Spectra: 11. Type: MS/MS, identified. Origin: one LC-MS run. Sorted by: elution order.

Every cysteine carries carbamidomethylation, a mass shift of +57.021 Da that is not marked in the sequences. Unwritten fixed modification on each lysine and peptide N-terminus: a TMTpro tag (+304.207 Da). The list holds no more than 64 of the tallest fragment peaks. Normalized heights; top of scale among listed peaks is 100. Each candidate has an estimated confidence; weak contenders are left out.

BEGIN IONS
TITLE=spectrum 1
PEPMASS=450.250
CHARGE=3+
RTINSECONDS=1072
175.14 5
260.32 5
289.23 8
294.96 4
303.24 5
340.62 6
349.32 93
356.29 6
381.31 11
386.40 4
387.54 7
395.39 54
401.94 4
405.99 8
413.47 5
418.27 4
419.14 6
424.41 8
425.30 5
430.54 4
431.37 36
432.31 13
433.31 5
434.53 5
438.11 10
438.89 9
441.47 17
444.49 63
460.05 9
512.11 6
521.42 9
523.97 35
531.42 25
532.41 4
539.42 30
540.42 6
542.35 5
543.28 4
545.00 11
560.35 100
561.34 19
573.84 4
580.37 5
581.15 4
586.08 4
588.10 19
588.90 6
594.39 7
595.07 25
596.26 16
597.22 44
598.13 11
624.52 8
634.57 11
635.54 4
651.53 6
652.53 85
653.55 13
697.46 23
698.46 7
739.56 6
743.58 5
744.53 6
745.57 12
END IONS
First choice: FSLHEQQR - 0.99
Monoisotopic mass: 1347.7220 Da
Order not shown by the fragments: F1-S2
Assigned peaks:
175.14,y1
303.24,y2
349.32,y5^2
395.39,b4^2
405.99,y6^2
424.41,a1
431.37,y3
432.31,y3 isotope
444.49,precursor-H2O^3
460.05,b5^2
521.42,b2-H2O
523.97,b6^2
539.42,b2
540.42,b2 isotope
560.35,y4
561.34,y4 isotope
588.10,b7^2
624.52,a3
634.57,b3-H2O
635.54,b3-H2O isotope
652.53,b3
653.55,b3 isotope
697.46,y5
698.46,y5 isotope

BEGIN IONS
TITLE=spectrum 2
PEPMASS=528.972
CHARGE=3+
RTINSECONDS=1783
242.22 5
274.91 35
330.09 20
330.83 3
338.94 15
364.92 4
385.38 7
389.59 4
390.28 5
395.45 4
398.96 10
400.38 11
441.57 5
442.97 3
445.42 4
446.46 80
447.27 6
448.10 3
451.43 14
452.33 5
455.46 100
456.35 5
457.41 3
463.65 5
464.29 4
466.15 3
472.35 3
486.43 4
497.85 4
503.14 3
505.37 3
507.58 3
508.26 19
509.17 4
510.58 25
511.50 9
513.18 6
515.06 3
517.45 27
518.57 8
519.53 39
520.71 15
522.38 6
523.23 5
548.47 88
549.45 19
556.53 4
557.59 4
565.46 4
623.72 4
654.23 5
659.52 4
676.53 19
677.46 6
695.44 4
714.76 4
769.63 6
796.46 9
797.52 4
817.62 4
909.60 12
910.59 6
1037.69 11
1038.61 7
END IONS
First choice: ENM[Oxidation]TLQPK - 0.98
Monoisotopic mass: 1583.8838 Da
Order not shown by the fragments: E1-M3
Assigned peaks:
274.91,y2^2 or b2^2
338.94,y3^2
395.45,y4^2
398.96,b4^2
451.43,y1
452.33,y1 isotope
455.46,b5^2
510.58,b6-H2O^2 or y6-H2O^2
519.53,y6^2 or b6^2
548.47,y2
549.45,y2 isotope
659.52,y3-NH3
676.53,y3
695.44,b3
796.46,b4
797.52,b4 isotope
909.60,b5
910.59,b5 isotope
1037.69,y6 or b6

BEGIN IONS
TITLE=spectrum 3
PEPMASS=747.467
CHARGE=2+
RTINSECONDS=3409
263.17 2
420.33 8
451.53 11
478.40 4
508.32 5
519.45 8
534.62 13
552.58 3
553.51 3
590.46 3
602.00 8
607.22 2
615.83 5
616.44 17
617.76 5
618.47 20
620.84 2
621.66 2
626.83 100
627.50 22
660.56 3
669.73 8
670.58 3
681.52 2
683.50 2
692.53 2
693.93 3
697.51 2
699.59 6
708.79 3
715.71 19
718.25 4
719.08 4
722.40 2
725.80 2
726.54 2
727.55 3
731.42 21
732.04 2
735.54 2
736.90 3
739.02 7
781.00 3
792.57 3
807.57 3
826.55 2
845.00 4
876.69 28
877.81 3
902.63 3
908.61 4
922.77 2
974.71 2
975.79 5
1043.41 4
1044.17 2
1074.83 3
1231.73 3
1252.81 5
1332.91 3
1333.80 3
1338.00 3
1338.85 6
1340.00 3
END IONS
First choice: DVVPTNLK - 0.90
Monoisotopic mass: 1492.9110 Da
Order not shown by the fragments: T5-L7
Assigned peaks:
420.33,b1
451.53,y1
519.45,b2
590.46,a3
618.47,b3
660.56,y3-H2O
697.51,b4-H2O
715.71,b4
876.69,y5
877.81,y5 isotope
902.63,a6
975.79,y6
1074.83,y7

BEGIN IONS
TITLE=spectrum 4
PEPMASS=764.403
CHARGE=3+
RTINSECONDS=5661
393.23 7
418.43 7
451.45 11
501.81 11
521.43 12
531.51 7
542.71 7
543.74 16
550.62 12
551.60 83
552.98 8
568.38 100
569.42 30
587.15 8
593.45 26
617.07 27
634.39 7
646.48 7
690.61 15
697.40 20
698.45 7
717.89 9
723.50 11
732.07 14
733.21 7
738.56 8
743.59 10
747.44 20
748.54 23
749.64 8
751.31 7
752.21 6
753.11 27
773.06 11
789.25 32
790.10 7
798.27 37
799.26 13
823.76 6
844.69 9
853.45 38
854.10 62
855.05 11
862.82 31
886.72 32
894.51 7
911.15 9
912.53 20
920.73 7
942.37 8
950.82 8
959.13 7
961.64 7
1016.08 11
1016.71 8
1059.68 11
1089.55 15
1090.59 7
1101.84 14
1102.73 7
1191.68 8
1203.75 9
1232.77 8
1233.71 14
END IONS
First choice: LLQDNNVMFNTEPPAGAR - 0.90
Monoisotopic mass: 2290.1701 Da
Order not shown by the fragments: Q3-V7, P14-R18
Assigned peaks:
418.43,b1
521.43,y10-H2O^2
531.51,b2
551.60,b7^2
568.38,y6
569.42,y6 isotope
617.07,b8^2
690.61,b9^2
697.40,y7
698.45,y7 isotope
738.56,b10-H2O^2
747.44,b10^2
789.25,b11-H2O^2
798.27,b11^2 or y8
853.45,b12-H2O^2
862.82,b12^2
894.51,y9-H2O
911.15,b13^2
912.53,y9
1232.77,b8

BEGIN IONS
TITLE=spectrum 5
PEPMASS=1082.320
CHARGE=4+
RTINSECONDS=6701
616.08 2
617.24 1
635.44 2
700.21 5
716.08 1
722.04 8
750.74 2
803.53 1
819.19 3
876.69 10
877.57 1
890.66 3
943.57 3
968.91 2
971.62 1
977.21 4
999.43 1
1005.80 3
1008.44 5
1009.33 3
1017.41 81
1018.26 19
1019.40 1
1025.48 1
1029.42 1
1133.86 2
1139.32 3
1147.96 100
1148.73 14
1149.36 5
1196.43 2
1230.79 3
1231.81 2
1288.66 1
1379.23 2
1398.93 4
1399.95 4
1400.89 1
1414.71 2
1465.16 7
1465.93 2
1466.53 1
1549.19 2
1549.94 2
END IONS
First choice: GTAAENKENLDPSNLMPPPNQTPAPDQPFALSTVR - 0.90
Monoisotopic mass: 4325.2247 Da
Order not shown by the fragments: G1-L10, P12-N14, L15-M16, P17-T22, P23-A24, P25-Q27, P28-R35
Assigned peaks:
616.08,y11^2
700.21,y13^2
819.19,b10^2
876.69,b11^2
890.66,y8
1017.41,y19^2
1139.32,y21^2
1147.96,b16^2
1230.79,y11
1231.81,y11 isotope
1398.93,y13
1399.95,y13 isotope
1465.16,b22^2
1549.19,b24^2

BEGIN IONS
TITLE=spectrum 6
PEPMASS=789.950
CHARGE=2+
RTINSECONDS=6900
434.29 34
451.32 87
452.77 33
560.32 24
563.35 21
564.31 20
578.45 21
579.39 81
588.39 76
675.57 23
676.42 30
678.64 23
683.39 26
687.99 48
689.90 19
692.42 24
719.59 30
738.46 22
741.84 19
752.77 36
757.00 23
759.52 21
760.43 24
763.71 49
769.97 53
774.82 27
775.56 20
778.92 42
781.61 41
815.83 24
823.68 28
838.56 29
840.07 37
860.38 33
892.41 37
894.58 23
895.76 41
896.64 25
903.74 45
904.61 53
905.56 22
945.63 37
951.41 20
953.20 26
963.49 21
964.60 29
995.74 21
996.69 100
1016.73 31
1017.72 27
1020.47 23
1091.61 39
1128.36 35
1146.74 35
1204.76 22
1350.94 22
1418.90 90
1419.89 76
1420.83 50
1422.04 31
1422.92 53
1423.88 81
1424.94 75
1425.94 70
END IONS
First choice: EELTWLQSLR - 0.90
Monoisotopic mass: 1577.8738 Da
Order not shown by the fragments: T4-W5, L6-Q7, S8-R10
Assigned peaks:
434.29,b1
563.35,b2
676.42,b3
759.52,b4-H2O
903.74,y7
963.49,b5
1016.73,y8
1204.76,b7

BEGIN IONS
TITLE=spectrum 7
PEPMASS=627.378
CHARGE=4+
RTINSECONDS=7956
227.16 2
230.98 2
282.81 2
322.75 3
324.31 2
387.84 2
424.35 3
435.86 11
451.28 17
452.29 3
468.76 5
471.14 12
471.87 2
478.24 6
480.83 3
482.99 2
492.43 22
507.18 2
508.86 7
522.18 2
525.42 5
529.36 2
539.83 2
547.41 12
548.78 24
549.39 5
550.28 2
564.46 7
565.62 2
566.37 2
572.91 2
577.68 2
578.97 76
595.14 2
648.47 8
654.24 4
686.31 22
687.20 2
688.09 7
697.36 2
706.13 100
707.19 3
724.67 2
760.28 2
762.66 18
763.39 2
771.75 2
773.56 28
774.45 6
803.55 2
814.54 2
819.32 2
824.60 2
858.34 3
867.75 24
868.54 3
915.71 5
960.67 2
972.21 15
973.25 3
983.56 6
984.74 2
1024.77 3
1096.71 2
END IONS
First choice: ELPEPILPADLHEALLK - 0.99
Monoisotopic mass: 2505.4704 Da
Order not shown by the fragments: E1-L2, P3-E4, P8-A14
Assigned peaks:
282.81,y2^2
435.86,b5^2
451.28,y1
452.29,y1 isotope
471.14,y10^3
492.43,b6^2
529.36,b2-H2O
547.41,b2
564.46,y2
565.62,y2 isotope
578.97,y13^3
706.13,y10^2
762.66,y11^2
773.56,b4
774.45,b4 isotope
819.32,y12^2
867.75,y13^2
915.71,b14^2
972.21,b15^2
983.56,b6
984.74,b6 isotope
1096.71,b7

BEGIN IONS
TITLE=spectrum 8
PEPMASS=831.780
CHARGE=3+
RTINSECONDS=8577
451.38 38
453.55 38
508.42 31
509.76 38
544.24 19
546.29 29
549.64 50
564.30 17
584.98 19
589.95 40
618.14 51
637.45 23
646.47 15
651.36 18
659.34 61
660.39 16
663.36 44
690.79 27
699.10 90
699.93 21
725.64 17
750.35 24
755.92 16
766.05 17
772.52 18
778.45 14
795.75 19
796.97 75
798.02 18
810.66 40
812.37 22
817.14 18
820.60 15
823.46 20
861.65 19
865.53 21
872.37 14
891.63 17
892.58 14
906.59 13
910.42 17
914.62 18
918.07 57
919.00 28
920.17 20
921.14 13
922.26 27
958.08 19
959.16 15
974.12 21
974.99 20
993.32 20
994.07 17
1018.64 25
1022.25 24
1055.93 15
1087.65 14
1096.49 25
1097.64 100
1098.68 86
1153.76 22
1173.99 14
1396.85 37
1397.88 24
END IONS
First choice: QSSANLLCFAPDLIINEQR - 0.90
Monoisotopic mass: 2492.3018 Da
Order not shown by the fragments: Q1-L7, P11-L13, N16-R19
Assigned peaks:
546.29,y4
549.64,y9^2
584.98,y10^2
589.95,b8^2
659.34,y5
663.36,b9^2
699.10,b10^2
772.52,y6
861.65,b13^2
918.07,b14^2
1018.64,b7
1097.64,y9
1098.68,y9 isotope
1396.85,b10
1397.88,b10 isotope

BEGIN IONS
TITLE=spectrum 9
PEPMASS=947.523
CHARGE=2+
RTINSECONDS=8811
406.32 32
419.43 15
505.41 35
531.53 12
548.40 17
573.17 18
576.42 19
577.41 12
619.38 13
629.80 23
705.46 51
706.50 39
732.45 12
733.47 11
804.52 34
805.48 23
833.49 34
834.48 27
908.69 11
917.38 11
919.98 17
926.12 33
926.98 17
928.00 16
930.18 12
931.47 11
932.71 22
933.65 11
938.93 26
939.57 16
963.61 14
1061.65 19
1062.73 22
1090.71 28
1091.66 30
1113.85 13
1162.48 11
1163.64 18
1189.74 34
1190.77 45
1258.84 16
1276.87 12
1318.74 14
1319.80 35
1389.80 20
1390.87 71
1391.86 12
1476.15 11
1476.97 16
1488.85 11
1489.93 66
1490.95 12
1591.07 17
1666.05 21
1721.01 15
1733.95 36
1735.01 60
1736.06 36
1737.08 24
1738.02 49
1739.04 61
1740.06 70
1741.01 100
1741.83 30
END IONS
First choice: TVAEVQETLAEMIR - 0.99
Monoisotopic mass: 1893.0202 Da
Order not shown by the fragments: A10-E11, M12-R14
Assigned peaks:
406.32,b1
419.43,y3
505.41,b2
548.40,a3 or y4
576.42,b3
619.38,y5
705.46,b4
732.45,y6
804.52,b5
833.49,y7
932.71,b6
933.65,b6 isotope
1061.65,b7
1090.71,y9
1189.74,y10
1318.74,y11
1389.80,y12
1488.85,y13

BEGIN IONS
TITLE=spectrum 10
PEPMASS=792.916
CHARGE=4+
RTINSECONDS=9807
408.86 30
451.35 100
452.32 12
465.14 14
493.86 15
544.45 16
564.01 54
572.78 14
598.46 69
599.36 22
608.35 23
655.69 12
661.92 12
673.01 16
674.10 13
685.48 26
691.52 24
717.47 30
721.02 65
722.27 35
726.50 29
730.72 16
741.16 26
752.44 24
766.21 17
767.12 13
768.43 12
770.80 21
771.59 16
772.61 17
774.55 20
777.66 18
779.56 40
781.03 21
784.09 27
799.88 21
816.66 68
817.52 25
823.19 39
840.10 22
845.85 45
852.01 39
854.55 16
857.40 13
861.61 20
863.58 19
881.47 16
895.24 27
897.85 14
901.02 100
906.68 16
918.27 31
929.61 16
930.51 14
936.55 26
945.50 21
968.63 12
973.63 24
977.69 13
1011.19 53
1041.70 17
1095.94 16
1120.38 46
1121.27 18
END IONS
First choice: DPAEVLGTGAEVDYLEQFGTSSFK - 0.90
Monoisotopic mass: 3167.6160 Da
Order not shown by the fragments: D1-E4, V5-L6, G7-T8, G9-A10, E11-V12, D13-Y14, E16-T20
Assigned peaks:
451.35,y1
452.32,y1 isotope
598.46,y2
599.36,y2 isotope
685.48,y3
717.47,b4
772.61,y4
861.61,b14^2
863.58,y12^2
918.27,b15^2
929.61,b6
968.63,b7-H2O or y14-H2O^2
977.69,y14^2
1041.70,y16^2
1120.38,b18^2 or y18^2

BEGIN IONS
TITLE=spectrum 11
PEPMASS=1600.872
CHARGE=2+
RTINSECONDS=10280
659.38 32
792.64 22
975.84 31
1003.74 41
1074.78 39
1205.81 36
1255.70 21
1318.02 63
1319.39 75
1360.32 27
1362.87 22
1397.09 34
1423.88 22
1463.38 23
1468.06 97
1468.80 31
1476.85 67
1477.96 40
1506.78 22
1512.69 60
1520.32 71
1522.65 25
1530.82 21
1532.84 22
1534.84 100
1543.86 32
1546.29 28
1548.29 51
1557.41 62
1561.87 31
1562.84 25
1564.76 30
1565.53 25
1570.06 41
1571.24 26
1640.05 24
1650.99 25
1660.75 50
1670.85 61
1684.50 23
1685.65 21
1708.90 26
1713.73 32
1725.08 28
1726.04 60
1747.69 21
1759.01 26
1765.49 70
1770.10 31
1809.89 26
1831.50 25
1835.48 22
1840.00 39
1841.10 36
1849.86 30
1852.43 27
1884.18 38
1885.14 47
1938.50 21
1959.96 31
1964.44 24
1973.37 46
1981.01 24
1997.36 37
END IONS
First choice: IIQNTEAGTEDYEDLTQALNLIK - 0.90
Monoisotopic mass: 3199.7109 Da
Order not shown by the fragments: I1-E6, G8-E10, E13-D14, L15-Q17, A18-K23
Assigned peaks:
975.84,y6
1003.74,b6
1074.78,b7
1318.02,y9
1476.85,b11
1477.96,b11 isotope
1561.87,y11
1562.84,y11 isotope
1640.05,b12
1725.08,y12
1840.00,y13
1841.10,y13 isotope
1884.18,b14
1885.14,b14 isotope

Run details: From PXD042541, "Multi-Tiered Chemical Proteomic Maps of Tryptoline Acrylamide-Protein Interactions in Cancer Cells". Species sampled: Homo sapiens. The study maps protein targets of stereochemically defined, alkyne-tagged tryptoline acrylamide electrophiles (stereoprobes) in human cancer cells. It combines protein-directed and cysteine-directed activity-based protein profiling of compound-treated cells. Each run appears to combine several compound treatments in one multiplexed sample. Sample details: strain: Ramos; material: cells. Protein digestion was performed with trypsin. The peptide ions were fragmented by CID. Expect fragment mass errors of up to 0.5 m/z.